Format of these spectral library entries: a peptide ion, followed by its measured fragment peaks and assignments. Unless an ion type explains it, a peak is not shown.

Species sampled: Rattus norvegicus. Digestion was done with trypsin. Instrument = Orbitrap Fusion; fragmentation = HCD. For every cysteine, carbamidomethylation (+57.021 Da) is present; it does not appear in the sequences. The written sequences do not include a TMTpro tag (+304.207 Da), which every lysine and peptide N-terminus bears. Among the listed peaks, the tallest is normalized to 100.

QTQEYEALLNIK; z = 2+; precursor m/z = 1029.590
136.076 : 12.0 = Y immonium
228.134 : 4.6 = int(LN)
293.113 : 5.2 = int(EY)
305.214 : 43.8 = tag ion
364.150 : 4.5 = int(YEA)
405.278 : 16.5 = a1
433.273 : 57.9 = b1
451.320 : 100.0 = y1
534.321 : 19.3 = b2
564.404 : 33.5 = y2
634.385 : 5.7 = y8 2+
661.420 : 3.8 = y3-NH3
662.379 : 20.7 = b3
678.447 : 37.0 = y3
763.426 : 10.4 = a4
791.422 : 38.3 = b4
791.531 : 21.3 = y4
904.615 : 9.9 = y5
926.489 : 6.6 = a5
954.485 : 12.4 = b5
975.652 : 9.1 = y6
976.654 : 10.6 = y6 13C
1055.527 : 4.7 = a6
1083.526 : 24.5 = b6
1084.531 : 28.5 = b6 13C
1104.693 : 5.3 = y7
1154.564 : 26.1 = b7
1155.567 : 32.7 = b7 13C
1267.647 : 15.8 = b8
1494.773 : 5.6 = b10
1495.776 : 8.4 = b10 13C
Confidence: confident, 99%